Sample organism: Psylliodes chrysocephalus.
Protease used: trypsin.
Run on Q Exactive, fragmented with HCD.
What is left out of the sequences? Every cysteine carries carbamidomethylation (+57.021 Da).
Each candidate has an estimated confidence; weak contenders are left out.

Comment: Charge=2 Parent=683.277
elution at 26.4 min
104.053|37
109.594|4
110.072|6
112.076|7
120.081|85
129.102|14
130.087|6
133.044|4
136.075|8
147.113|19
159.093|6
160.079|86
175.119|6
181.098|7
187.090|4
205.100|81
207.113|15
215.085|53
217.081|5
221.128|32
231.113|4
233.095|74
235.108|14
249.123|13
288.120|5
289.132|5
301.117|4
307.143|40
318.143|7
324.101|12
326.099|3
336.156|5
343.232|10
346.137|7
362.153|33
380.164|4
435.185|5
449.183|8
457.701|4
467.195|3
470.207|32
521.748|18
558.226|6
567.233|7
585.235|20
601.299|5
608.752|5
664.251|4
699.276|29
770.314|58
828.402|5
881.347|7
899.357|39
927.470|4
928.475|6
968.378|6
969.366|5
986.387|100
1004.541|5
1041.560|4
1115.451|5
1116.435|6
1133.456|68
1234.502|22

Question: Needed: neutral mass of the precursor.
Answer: 1364.539 Da, which is the difference m/z − 1.00728 multiplied by 2.

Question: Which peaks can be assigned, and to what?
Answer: 147.113 (y1) | 307.143 (y2) | 470.207 (y3) | 585.235 (y4) | 699.276 (y5) | 770.314 (y6) | 899.357 (y7) | 986.387 (y8) | 1133.456 (y9) | 567.233 (y9++) | 1234.502 (y10) | 233.095 (b2) | 380.164 (b3) | 467.195 (b4) | 129.102 (y1-H2O) | 130.087 (y1-NH3) | 289.132 (y2-H2O) | 881.347 (y7-H2O) | 968.378 (y8-H2O) | 969.366 (y8-NH3) | 1115.451 (y9-H2O) | 1116.435 (y9-NH3) | 558.226 (y9-H2O++) | 608.752 (y10-H2O++) | 215.085 (b2-H2O) | 362.153 (b3-H2O) | 449.183 (b4-H2O) | 205.100 (a2) | 207.113 (int. FS-CO) | 217.081 (int. SE) | 221.128 (int. TF-CO) | 231.113 (int. TF-H2O) | 235.108 (int. FS) | 249.123 (int. TF) | 288.120 (int. SEA) | 318.143 (int. TFS-H2O) | 324.101 (int. YC) | 336.156 (int. TFS) | 435.185 (int. FSEA) | 104.053 (imm(M)) | 120.081 (imm(F)) | 133.044 (imm(C(cam))) | 136.075 (imm(Y))

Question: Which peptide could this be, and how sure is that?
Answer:
- MTFSEANDYCK (confident)

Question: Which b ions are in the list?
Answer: b2, b3 and b4.

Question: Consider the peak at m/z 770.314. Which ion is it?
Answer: At m/z 770.314: y6, corresponding to the last 6 residues (ANDYCK), charge 1+.

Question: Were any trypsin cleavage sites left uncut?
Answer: There are none.